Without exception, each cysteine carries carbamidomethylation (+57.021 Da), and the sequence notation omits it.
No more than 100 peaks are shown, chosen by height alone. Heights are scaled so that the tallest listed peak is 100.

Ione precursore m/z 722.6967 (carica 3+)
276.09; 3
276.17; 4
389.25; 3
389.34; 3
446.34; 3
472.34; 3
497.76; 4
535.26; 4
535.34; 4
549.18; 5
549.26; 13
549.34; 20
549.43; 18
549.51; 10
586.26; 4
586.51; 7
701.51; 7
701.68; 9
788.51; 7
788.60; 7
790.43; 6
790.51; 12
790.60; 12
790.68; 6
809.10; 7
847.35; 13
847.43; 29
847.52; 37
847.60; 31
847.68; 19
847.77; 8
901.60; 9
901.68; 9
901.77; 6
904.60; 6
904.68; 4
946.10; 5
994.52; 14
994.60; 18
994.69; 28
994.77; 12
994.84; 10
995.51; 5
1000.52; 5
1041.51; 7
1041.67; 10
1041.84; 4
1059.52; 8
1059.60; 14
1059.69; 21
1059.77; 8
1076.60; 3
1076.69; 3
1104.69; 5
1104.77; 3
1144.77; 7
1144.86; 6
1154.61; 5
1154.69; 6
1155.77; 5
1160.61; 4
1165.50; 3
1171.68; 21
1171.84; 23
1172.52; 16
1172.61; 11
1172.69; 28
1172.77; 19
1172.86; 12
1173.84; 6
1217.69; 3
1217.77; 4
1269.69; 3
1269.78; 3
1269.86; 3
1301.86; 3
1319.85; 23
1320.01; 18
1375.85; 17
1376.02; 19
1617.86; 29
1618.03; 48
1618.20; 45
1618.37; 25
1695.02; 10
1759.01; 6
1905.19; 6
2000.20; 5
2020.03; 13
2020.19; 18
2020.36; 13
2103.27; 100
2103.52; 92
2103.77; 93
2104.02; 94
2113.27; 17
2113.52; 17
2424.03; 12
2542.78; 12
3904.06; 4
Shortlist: {"IASSIGDQ(deam)QSALFGQLCLEK": "55%", "IASSIGDQQ(deam)SALFGQLCLEK": "35%"}
These differ only in where the modification sits.
Ion assignments (best match): 276.17 [y(2)] | 389.25 [y(3)] | 472.34 [b(5)] | 549.34 [y(4)] | 790.60 [y(6)] | 847.52 [y(7)] | 901.60 [b(9)] | 904.60 [y(16) 2+] | 946.10 [b(18) 2+] | 994.69 [y(8)] | 1041.67 [b(11)-H2O] | 1059.69 [b(11)] | 1154.69 [b(12)-H2O] | 1172.69 [b(12)] | 1301.86 [b(13)-H2O] | 1319.85 [b(13)] | 1376.02 [y(12)-H2O] | 1618.03 [b(16)] | 1695.02 [y(15)] | 2020.19 [b(19)]

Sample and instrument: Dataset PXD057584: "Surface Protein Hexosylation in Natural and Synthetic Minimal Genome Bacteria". Organisms in this study: Mycoplasmoides genitalium G37 and Mycoplasma mycoides subsp. capri str. GM12. Experimental condition: strain: JCVI-Syn3A; material: membrane-enriched cell fraction; genotype: synthetic minimal genome; medium: SP4 medium with 3 mg/mL maltose; time: stationary phase; extract: trypsin/Lys-C digest, C18 cleanup. Digested with trypsin. Instrument of acquisition: LTQ Orbitrap Velos Pro. MS2 resolution: low (0.5 m/z tolerance).